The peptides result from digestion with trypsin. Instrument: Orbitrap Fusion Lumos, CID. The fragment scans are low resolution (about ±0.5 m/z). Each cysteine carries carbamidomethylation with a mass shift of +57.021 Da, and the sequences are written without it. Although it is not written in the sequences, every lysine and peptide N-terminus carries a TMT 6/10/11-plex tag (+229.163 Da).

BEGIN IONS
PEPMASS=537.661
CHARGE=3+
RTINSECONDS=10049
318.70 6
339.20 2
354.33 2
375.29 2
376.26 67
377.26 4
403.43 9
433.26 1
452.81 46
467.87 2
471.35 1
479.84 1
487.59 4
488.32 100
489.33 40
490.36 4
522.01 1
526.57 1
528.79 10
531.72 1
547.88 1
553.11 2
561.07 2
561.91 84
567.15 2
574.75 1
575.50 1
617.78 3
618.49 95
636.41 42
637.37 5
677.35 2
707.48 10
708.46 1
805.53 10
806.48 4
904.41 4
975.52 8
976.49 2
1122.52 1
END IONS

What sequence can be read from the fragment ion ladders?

A neutral mass of 1609.961 Da follows from the precursor at m/z 537.661 with charge 3+.

We read the y series from the C-terminus, starting from water plus a proton (19.018):
y1 376.26: +357.24 = K(+229.16)
y2 489.33: +113.07 = L/I
y3 636.41: +147.08 = F
y4 707.48: +71.07 = A
Whole peptide (MH+) minus the last y ion: 903.49 = residues left unassigned

b ladder, starting at 1.007 for a proton, read from the N-terminus:
b(n) 677.35: +676.34 = residues left unassigned
b(n) 805.53: +128.18 = Q
b(n) 904.41: +98.88 = V
b(n) 975.52: +71.11 = A
Between the last b ion and the whole peptide (MH+ - H2O): 617.44 = residues left unassigned

Partial sequence: [gap 676.34]QVAFLK. Each L may be isoleucine.

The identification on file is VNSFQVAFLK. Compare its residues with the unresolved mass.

The gap of 676.34 is [TMT6plex]-VNSF, calculated 676.375.
Its calculated mass is 1609.960 Da, and the precursor gives 1609.961.

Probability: 99%
Peak annotations: y(3)(2+) (318.70), b(4)(2+) (339.20), y(4)(2+) (354.33), y(1) (376.26), y(1) 13C (377.26), b(5)(2+) (403.43), b(6)(2+) (452.81), b(7)(2+) (488.32), y(2) (489.33), y(2) 13C (490.36), b(8)(2+) (561.91), b(9)(2+) (618.49), y(3) (636.41), y(3) 13C (637.37), b(4) (677.35), y(4) (707.48), y(4) 13C (708.46), b(5) (805.53), b(6) (904.41), b(7) (975.52), b(7) 13C (976.49)